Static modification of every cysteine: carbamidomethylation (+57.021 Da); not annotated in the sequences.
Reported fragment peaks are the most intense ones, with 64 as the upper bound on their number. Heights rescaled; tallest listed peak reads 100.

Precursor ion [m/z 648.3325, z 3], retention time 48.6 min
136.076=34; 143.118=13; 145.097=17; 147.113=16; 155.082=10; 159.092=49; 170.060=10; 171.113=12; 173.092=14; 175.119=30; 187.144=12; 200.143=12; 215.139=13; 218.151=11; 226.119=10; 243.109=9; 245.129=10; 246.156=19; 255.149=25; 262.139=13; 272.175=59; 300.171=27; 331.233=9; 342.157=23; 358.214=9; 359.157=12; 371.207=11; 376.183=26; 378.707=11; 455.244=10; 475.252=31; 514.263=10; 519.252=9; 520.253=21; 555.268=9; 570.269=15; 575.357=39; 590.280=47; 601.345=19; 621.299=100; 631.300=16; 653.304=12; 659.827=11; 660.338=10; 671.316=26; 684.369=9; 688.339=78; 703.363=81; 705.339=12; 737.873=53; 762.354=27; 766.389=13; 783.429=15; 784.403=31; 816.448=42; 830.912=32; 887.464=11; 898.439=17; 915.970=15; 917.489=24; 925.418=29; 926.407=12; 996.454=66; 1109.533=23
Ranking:
- FGHIDTLNQTILDVNDK, probability 0.99
Elemental formula: C85H135N23O29
Precursor mass error: -2.0 ppm
Matched intensity: 31%
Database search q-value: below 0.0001
From protein: Halogenase (FRAAL0926, Q0RS73)
Observed mass: 1941.976 Da
Order not fixed by the main ion series: F1-H3
Marked peaks: 147.113 is y_1, 262.139 is y_2, 342.157 is b_3, 359.157 is y_3-NH3, 376.183 is y_3, 455.244 is b_4, 475.252 is y_4, 555.268 is b_10-H2O^2, 570.269 is b_5, 590.280 is y_5, 653.304 is b_6-H2O, 671.316 is b_6, 703.363 is y_6, 766.389 is b_7-H2O, 784.403 is b_7, 816.448 is y_7, 898.439 is b_8, 917.489 is y_8, 1109.533 is b_10-H2O

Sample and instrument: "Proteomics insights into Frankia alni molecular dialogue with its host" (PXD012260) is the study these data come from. Sample: Frankia alni ACN14a. Conditions of this sample: strain: ACN14a. Enzyme: trypsin. The instrument in this experiment was Q Exactive.